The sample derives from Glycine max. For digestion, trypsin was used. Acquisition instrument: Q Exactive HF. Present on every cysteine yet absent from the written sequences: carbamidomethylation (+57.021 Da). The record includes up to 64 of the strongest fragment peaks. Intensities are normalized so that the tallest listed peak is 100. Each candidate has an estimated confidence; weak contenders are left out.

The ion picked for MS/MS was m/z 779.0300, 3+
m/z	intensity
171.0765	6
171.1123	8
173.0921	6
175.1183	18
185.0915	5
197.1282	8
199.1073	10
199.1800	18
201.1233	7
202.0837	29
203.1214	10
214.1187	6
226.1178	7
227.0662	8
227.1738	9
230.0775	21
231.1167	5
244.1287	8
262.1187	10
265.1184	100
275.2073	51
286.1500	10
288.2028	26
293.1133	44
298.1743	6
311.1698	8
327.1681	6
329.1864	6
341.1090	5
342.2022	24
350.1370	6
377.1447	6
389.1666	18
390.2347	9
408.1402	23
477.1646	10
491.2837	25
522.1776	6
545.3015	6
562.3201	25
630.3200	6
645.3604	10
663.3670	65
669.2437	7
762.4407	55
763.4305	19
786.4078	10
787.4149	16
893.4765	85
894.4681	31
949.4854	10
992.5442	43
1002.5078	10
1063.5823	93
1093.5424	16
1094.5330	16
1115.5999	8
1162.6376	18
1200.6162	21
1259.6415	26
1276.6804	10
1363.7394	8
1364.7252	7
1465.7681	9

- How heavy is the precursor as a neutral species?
  2334.068 Da, where the mass equals 3 times (m/z − 1.00728).

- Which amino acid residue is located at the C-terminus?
  It is lysine (K).

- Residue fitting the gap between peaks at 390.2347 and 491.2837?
  The gap is 101.0490, which matches threonine (T), residue mass 101.0477.

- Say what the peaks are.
  275.2073	y2
390.2347	y3
491.2837	y4
562.3201	y5
663.3670	y6
762.4407	y7
893.4765	y8
992.5442	y9
1063.5823	y10
293.1133	b2
408.1402	b3
522.1776	b4
645.3604	y6-H2O
265.1184	a2
171.1123	int. VA
173.0921	int. TA
201.1233	int. VT
202.0837	int. SN
203.1214	int. VM-CO
214.1187	int. NV
230.0775	int. DN
231.1167	int. VM
244.1287	int. DK
262.1187	int. NF
350.1370	int. FDS
377.1447	int. DNF
389.1666	int. TATD

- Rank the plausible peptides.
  {"YEDNFDSTSNVAVMVTATDKK": "99%"}

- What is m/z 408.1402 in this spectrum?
  The ion observed at m/z 408.1402 is b3. It represents the first 3 residues (YED), charge 1+.